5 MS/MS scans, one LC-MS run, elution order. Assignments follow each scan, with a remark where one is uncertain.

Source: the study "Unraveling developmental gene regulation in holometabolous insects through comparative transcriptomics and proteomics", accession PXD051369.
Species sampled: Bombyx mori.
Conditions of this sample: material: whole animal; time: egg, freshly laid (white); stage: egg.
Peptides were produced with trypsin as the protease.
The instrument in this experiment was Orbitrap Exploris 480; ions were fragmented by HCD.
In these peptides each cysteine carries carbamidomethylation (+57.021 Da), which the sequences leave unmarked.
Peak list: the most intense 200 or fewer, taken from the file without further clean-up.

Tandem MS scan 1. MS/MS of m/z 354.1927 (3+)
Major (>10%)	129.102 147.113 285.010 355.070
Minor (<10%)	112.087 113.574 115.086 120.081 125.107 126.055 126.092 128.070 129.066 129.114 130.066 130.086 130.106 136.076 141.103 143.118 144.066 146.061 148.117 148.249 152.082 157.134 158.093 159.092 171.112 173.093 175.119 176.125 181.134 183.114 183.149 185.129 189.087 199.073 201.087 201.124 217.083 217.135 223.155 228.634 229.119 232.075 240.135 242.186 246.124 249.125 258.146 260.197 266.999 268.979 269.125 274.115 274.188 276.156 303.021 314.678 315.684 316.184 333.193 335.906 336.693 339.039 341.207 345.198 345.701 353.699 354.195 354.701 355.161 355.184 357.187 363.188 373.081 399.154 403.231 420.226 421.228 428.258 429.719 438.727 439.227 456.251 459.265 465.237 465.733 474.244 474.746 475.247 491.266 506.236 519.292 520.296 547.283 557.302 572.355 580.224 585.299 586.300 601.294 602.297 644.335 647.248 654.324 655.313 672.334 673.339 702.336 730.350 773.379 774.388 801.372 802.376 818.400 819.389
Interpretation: none found
Precursor neutral mass: 1059.556 Da

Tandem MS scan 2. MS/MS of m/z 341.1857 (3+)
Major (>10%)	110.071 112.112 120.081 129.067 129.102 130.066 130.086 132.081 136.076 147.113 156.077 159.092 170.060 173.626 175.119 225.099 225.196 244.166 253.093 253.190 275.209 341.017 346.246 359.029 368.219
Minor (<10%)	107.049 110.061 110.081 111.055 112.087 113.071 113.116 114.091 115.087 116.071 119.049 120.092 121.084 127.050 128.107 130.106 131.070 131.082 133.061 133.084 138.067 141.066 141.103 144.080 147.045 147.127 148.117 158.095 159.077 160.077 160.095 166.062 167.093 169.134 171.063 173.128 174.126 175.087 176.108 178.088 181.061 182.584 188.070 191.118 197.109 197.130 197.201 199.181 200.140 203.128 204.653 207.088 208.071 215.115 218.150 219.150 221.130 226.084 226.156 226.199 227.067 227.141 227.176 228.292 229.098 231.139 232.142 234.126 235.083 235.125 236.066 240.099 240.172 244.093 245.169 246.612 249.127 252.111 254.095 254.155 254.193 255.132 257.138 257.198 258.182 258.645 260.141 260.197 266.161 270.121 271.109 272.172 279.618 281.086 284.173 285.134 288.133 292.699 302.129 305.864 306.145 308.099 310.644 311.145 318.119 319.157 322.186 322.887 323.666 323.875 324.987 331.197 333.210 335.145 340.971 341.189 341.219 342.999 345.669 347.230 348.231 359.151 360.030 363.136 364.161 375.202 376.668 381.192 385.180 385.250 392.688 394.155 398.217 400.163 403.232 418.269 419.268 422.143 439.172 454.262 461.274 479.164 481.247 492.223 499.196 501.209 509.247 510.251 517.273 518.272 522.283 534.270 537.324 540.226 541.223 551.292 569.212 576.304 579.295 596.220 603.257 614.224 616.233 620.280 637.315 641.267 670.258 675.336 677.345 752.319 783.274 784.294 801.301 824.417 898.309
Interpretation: KKQQM(ox)TNK (confidence 25%); RSHSRNHK (confidence 5%); something unlisted (confidence 70%)
Different peptides fit this precursor.
Precursor neutral mass: 1020.535 Da
Fragment annotation, taking the likeliest candidate: y1 +K (147.113), y2++ +N (131.082), y5++ +QM(ox)T (319.157), b2 +KK (257.198), b2++ (129.102), y1-NH3 (130.086), y4-NH3++ (246.612), b2-NH3 (240.172), prec+++ (341.189), y1 iso1 (148.117)
Looks chimeric with: TWDHFTDDAKK, 4+, precursor 341.66. Ions: y2 (275.209), b2 (288.133), y3 (346.246), y4 (461.274), y5 (576.304), y6 (677.345), y7 (824.417)

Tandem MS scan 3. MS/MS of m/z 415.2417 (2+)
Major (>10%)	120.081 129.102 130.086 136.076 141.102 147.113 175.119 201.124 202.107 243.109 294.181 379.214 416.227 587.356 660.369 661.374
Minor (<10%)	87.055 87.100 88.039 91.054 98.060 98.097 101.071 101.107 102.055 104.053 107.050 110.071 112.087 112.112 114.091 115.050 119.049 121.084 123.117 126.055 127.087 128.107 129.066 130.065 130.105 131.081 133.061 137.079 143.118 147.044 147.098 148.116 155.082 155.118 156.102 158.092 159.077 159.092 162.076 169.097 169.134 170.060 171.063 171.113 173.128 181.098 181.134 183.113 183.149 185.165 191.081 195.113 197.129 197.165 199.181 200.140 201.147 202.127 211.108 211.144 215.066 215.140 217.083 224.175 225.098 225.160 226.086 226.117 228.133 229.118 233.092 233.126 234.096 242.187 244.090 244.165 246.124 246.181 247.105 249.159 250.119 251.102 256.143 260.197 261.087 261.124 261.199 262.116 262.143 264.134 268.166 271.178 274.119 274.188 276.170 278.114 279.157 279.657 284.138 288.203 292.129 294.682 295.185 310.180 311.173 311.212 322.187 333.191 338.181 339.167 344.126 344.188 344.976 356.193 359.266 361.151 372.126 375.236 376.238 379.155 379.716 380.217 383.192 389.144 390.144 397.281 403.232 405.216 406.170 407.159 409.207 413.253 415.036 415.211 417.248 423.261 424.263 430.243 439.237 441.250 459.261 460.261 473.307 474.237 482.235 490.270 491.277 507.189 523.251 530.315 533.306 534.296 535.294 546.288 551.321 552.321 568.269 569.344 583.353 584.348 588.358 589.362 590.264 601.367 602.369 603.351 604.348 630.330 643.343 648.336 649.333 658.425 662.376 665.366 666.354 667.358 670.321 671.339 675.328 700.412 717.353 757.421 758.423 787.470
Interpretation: unidentified
Precursor neutral mass: 828.469 Da

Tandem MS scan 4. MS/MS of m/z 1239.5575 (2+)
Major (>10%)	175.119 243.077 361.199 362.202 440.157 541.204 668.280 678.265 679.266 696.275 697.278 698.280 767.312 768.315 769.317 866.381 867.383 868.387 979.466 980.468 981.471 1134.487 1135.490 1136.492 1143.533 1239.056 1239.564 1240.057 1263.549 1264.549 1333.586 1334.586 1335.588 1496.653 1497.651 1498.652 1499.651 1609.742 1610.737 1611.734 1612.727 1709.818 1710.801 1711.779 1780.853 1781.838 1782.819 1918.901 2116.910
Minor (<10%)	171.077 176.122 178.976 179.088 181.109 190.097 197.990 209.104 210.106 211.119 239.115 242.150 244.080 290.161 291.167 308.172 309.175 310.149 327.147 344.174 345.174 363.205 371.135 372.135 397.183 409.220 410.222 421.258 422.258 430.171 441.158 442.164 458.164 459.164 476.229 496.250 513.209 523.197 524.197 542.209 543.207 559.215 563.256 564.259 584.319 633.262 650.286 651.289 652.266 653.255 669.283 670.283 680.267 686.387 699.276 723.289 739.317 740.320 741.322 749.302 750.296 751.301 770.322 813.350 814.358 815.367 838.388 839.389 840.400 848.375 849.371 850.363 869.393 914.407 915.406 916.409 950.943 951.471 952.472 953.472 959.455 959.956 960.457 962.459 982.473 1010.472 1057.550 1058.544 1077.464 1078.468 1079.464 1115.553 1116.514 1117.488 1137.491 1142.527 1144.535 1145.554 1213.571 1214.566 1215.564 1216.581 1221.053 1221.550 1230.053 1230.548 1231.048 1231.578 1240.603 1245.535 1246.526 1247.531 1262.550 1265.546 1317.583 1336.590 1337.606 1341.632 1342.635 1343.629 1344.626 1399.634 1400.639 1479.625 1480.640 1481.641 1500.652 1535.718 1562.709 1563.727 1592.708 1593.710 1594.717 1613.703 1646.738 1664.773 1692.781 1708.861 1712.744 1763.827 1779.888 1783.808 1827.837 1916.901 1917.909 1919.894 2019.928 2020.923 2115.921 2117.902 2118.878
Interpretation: unidentified
Precursor neutral mass: 2477.100 Da

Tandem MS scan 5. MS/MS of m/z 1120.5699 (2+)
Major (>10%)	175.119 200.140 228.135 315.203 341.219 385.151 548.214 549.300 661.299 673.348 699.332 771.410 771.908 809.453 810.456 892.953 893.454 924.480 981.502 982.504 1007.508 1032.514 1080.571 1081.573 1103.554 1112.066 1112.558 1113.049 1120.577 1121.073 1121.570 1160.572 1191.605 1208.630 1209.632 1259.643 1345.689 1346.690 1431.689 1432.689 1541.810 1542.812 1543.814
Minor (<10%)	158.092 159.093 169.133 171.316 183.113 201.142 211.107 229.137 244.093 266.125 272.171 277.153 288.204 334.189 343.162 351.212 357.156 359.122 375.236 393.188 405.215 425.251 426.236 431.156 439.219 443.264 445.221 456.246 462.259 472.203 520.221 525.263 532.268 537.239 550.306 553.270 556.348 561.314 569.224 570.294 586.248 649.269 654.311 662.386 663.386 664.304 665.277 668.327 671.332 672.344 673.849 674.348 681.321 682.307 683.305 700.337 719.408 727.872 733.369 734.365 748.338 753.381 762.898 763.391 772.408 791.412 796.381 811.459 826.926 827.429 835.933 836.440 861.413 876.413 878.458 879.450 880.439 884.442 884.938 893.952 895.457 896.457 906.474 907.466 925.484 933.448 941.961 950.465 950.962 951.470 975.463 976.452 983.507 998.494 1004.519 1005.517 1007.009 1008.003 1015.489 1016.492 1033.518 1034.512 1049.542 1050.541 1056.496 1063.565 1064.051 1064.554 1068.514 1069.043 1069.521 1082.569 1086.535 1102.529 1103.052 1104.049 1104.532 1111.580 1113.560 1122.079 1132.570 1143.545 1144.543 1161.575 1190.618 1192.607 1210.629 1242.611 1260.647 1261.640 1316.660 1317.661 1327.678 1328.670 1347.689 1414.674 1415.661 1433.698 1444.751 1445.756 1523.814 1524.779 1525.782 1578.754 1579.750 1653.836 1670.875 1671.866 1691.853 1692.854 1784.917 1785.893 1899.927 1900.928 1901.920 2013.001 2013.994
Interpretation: unidentified
Precursor neutral mass: 2239.125 Da